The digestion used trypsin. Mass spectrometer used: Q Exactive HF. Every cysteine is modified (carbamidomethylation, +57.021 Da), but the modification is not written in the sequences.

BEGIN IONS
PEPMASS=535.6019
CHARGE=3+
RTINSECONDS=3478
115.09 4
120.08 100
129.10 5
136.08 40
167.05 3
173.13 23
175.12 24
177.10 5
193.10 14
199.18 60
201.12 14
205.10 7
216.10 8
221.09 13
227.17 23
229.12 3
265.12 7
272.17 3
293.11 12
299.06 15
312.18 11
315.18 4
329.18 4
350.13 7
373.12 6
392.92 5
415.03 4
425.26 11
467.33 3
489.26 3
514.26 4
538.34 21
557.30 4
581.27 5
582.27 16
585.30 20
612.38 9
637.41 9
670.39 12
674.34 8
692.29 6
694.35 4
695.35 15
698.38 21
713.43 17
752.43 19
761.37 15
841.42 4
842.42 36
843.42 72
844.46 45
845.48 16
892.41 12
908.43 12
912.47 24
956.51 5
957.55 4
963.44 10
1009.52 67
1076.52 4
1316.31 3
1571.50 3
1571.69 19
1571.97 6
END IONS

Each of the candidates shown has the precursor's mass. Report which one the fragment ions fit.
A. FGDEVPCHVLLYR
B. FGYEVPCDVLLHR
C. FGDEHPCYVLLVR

The answer is B. Count of matched b and y ions: 2 for A, 9 for B and 2 for C.

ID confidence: very high
Fragment ions: 120.08 -> F immonium; 136.08 -> Y immonium; 175.12 -> y1; 177.10 -> a2; 205.10 -> b2; 312.18 -> y2; 350.13 -> int(GYE); 373.12 -> int(PCD); 425.26 -> y3; 538.34 -> y4; 637.41 -> y5; 752.43 -> y6; 912.47 -> y7; 1009.52 -> y8
Likely interfering peptide: RLDEAIFSGQWQR [z=3] - 489.26 -> y3; 514.26 -> b4; 585.30 -> b5; 674.34 -> y5; 698.38 -> b6; 761.37 -> y6; 908.43 -> y7